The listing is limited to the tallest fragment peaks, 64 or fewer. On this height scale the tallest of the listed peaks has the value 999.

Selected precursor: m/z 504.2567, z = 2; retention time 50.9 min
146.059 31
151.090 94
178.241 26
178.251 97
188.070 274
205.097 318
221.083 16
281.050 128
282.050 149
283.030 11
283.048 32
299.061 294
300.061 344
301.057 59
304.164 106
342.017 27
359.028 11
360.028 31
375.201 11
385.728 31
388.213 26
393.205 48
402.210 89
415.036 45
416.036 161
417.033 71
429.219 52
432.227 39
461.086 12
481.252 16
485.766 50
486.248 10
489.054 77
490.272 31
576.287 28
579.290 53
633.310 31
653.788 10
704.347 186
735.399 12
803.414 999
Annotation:
y1 +W: 205.097
y2 +V: 304.164
y3 +A: 375.201
y4 +G: 432.227
y5 +F: 579.290
b4: 429.219
b5 +F: 576.287
b6 +G: 633.310
b7 +A: 704.347
b8 +V: 803.414
b8(2+): 402.210
b8-18(2+): 393.205
Possible sequences:
1. GSQRFGAVW (confident)
Modifications: none
Formula: C46H66N14O12
Mass error: +0.4 ppm
Explained intensity: 47%
Source protein: Neutral alpha-glucosidase AB (GANAB, Q14697)
Protein positions: 607-615
Organism: Homo sapiens

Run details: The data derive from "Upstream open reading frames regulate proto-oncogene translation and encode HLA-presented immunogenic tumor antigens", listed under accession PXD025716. Derived from Homo sapiens. Experimental condition: material: CD34-enriched hematopoietic progenitor cells from mobilized blood; clinical group: benign (no hematological malignancy); extract: HLA class I peptides (W6/32 immunoaffinity); method: nano-LC-MS/MS, Orbitrap Fusion Lumos, CID, positive. Digestion: none; peptides measured without protease treatment. Precursor fragmentation: CID.